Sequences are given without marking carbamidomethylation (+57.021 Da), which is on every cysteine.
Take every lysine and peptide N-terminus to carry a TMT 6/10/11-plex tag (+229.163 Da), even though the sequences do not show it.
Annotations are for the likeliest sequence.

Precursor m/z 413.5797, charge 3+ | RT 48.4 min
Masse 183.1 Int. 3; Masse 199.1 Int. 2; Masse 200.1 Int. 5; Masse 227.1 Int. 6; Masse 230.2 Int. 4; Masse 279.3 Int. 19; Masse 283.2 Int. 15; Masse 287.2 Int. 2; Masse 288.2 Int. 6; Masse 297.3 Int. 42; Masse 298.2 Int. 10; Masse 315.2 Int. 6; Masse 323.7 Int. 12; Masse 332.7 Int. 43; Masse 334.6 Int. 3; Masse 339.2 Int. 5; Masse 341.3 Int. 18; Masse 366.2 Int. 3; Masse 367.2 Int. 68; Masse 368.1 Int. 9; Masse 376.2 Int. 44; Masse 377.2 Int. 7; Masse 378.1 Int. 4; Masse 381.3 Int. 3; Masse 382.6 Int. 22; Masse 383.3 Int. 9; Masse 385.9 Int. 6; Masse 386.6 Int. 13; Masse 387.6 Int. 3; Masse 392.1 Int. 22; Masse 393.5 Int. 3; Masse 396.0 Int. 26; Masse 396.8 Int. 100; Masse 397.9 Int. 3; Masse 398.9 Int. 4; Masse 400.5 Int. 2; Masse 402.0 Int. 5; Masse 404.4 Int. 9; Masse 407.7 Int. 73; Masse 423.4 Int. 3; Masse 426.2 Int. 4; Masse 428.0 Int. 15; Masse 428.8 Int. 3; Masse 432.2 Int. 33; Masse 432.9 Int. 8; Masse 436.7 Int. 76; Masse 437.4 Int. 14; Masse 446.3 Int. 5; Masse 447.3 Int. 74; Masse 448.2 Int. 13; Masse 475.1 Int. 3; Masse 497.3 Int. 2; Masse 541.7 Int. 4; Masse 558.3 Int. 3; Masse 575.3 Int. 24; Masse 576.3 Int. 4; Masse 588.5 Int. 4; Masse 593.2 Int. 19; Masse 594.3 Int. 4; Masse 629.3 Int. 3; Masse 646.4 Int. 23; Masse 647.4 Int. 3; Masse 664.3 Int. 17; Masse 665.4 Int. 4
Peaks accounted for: [(376.2, "y(1) +K"), (447.3, "y(2) +A"), (575.3, "y(3) +Q"), (646.4, "y(4) +A"), (436.7, "y(6)++ +PE"), (367.2, "b(1) +H"), (593.2, "b(3) +PE"), (297.3, "b(3)++"), (664.3, "b(4) +A"), (332.7, "b(4)++"), (396.8, "b(5)++ +Q"), (432.2, "b(6)++ +A"), (558.3, "y(3)-NH3"), (339.2, "a(1)"), (323.7, "y(4)++ or b(4)-H2O++"), (407.7, "p-H2O+++"), (368.1, "b(1) 13C"), (377.2, "y(1) 13C"), (448.2, "y(2) 13C"), (576.3, "y(3) 13C"), (594.3, "b(3) 13C"), (647.4, "y(4) 13C"), (665.4, "b(4) 13C")]
Suggested sequence: HPEAQAK
Confidence in the match: almost certain
Chemical formula: C49[13C]8H93N13[15N]2O15 | Theoretical neutral mass: 1237.7185 Da | Mass error: -1.0 ppm | Share of listed intensity explained: 70% | Bond coverage: 5 of 6 | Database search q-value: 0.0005 | Neutral mass: 1237.717 Da | Order not fixed by the main ion series: P2-E3

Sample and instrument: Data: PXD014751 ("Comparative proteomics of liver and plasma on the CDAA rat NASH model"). Taxonomy: Rattus norvegicus. Conditions of this sample: strain: Han Wistar (RjHan:WI); time: 12 weeks on diet; diet: CDAA and CSAA animals mixed in one TMT plex. The digestion used trypsin. The peptide ions were fragmented by CID; the mass spectrometer was Orbitrap Fusion Lumos. Fragment masses are of low resolution, good to about 0.5 m/z.